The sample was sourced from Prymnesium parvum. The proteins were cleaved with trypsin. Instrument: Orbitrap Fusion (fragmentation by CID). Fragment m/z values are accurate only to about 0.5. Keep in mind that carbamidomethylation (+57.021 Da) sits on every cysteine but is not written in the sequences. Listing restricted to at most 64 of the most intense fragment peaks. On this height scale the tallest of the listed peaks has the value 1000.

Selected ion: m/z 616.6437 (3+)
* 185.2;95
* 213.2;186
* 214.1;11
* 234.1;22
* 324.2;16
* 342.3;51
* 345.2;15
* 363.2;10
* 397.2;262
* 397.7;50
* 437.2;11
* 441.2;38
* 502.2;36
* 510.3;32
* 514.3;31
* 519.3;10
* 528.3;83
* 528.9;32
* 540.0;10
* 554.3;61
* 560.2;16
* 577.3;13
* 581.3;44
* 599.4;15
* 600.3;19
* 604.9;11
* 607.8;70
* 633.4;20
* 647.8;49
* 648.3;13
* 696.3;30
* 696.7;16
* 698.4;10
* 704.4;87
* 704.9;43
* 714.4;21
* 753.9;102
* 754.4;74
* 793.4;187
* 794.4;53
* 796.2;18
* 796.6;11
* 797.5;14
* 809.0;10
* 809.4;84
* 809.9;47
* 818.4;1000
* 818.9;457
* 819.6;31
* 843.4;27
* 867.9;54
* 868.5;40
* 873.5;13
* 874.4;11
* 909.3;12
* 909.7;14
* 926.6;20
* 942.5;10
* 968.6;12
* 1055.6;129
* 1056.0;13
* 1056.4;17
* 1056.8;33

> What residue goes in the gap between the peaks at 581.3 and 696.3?
Between the peaks lies a gap of 115.0, matching aspartate (D), for which the residue mass is 115.0.

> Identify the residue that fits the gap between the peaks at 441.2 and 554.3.
It works out to 113.1, which fits leucine or isoleucine (L/I) (residue mass 113.1).

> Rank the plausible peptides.
IVEVLKEDEPDAFESK, firm, 99%

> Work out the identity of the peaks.
185.2 is a2, 213.2 is b2, 234.1 is y2, 342.3 is b3, 397.2 is y7^2+, 441.2 is b4, 528.3 is b9^2+, 554.3 is b5, 581.3 is y5, 647.8 is y11^2+, 696.3 is y6, 704.4 is y12^2+, 753.9 is y13^2+, 793.4 is y7, 809.4 is y14-H2O^2+, 818.4 is y14^2+, 867.9 is y15^2+, 926.6 is b8, 1055.6 is b9

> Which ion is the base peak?
The ion y14^2+ gives the peak at m/z 818.4; it corresponds to the last 14 residues (EVLKEDEPDAFESK), charge 2+.

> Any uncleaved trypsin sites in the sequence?
1 found, after K6.